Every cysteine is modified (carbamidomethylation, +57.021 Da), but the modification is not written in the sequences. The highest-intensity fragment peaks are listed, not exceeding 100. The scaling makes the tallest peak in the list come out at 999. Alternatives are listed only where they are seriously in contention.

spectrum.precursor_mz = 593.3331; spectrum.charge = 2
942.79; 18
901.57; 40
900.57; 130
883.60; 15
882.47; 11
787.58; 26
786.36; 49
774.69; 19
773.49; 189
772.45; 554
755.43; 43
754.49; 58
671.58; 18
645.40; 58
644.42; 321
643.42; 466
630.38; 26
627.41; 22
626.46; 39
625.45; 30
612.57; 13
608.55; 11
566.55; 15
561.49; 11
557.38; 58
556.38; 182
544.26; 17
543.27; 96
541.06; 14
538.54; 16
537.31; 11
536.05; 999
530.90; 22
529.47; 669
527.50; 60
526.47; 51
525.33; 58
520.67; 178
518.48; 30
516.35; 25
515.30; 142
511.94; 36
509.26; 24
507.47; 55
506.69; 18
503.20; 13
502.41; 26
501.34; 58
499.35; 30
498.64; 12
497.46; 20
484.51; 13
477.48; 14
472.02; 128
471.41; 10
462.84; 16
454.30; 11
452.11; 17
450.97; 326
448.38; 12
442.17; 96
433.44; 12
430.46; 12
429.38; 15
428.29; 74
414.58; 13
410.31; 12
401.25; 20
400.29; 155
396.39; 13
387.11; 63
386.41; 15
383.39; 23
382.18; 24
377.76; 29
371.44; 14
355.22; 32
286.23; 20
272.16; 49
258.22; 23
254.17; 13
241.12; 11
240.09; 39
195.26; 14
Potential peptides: {"DGIKESGVPRK": "very strong"}
Monoisotopic mass: 1184.6513 Da; Error: +0.3 ppm; Backbone bonds with an ion: 8 of 10; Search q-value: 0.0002; Protein match: Uncharacterized oxidoreductase C26F1.07 (SPAC26F1.07, Q10494); Location: 68-78; Taxon: Schizosaccharomyces pombe; Order not fixed by the main ion series: P9-K11
Assigned peaks: [(258.22, "a3"), (382.18, "y3-H2O"), (400.29, "y3"), (401.25, "y3 13C"), (442.17, "b9^2 or y8-H2O^2"), (450.97, "y8^2"), (499.35, "y4"), (507.47, "y9^2"), (515.30, "a5"), (525.33, "b5-H2O"), (536.05, "y10^2"), (543.27, "b5"), (544.26, "b5 13C"), (556.38, "y5"), (557.38, "y5 13C"), (625.45, "y6-H2O"), (626.46, "y6-NH3"), (630.38, "b6"), (643.42, "y6"), (754.49, "y7-H2O"), (772.45, "y7"), (773.49, "y7 13C"), (786.36, "b8"), (900.57, "y8"), (901.57, "y8 13C")]

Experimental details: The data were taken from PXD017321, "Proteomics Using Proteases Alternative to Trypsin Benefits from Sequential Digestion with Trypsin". Organism(s): Schizosaccharomyces pombe OY26. Sample details: strain: oy26; material: whole cell lysate; extract: in-gel digest with AspN. For digestion, Asp-N was used. MS instrument: LTQ Orbitrap Elite | fragmentation: CID. Fragment m/z values are accurate only to about 0.5.